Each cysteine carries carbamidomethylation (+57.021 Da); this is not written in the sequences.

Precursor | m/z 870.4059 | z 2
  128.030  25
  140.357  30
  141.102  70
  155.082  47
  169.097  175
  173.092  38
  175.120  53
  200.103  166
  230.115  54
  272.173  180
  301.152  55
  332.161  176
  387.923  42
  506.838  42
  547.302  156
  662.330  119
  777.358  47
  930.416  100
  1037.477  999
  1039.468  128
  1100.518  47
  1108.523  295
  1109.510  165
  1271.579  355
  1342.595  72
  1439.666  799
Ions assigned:
* 175.120 = y1
* 547.302 = y4
* 662.330 = y5
* 777.358 = y6
* 1037.477 = y8
* 1108.523 = y9
* 1271.579 = y10
* 1439.666 = y12
* 200.103 = b3
* 301.152 = b4
* 141.102 = internal PA-CO
* 155.082 = internal AT-H2O
* 169.097 = internal PA
* 173.092 = internal AT
* 230.115 = internal GAT
* 332.161 = internal PAY
Best candidate: AGATPAYAPYDDQIMR, almost certain
Calculated mass: 1738.7985 Da; Precursor error: -0.7 ppm; Matched intensity: 81%; Source protein: Protein lingerer-like (LOC113503108, A0A7E5WKS7); Cleavage: one end was not made by the enzyme; Order not shown by the fragments: A1-A3, P5-A6, P9-Y10, Q13-M15

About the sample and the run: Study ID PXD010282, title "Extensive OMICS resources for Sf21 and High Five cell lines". The study covers Spodoptera frugiperda and Trichoplusia ni. The sample: strain: High Five; material: cells; extract: tryptic peptides, high pH reversed-phase prefractionated; method: MaxQuant Andromeda peak list, HCD FTMS. The protein sample was treated with trypsin for digestion. Fragment m/z values are singly charged equivalents where a charge could be assigned, and as recorded otherwise.